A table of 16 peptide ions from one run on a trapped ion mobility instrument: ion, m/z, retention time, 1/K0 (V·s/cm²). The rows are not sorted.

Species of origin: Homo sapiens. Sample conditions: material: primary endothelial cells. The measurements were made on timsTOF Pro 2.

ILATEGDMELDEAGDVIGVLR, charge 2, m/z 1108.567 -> 1/K0 1.206, RT 56.7 min
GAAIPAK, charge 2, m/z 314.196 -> 1/K0 0.688, RT 7.7 min
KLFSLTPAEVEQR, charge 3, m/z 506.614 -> 1/K0 0.791, RT 32.4 min
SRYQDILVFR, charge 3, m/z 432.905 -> 1/K0 0.732, RT 34.7 min
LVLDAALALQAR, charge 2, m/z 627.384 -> 1/K0 1.006, RT 47.8 min
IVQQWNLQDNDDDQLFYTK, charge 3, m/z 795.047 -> 1/K0 0.941, RT 44.8 min
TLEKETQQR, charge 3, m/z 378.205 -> 1/K0 0.708, RT 5.8 min
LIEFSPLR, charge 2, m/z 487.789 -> 1/K0 0.808, RT 39.0 min
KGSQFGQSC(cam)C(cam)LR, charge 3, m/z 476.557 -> 1/K0 0.741, RT 10.5 min
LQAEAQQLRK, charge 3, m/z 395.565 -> 1/K0 0.699, RT 8.8 min
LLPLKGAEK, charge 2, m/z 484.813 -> 1/K0 0.861, RT 15.1 min
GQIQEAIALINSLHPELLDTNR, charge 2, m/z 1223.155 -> 1/K0 1.413, RT 61.1 min
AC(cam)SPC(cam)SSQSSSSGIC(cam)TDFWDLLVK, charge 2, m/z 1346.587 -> 1/K0 1.358, RT 60.8 min
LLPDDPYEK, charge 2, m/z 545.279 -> 1/K0 0.880, RT 21.1 min
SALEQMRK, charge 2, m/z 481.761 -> 1/K0 0.823, RT 8.3 min
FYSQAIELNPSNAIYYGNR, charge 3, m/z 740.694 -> 1/K0 0.920, RT 45.3 min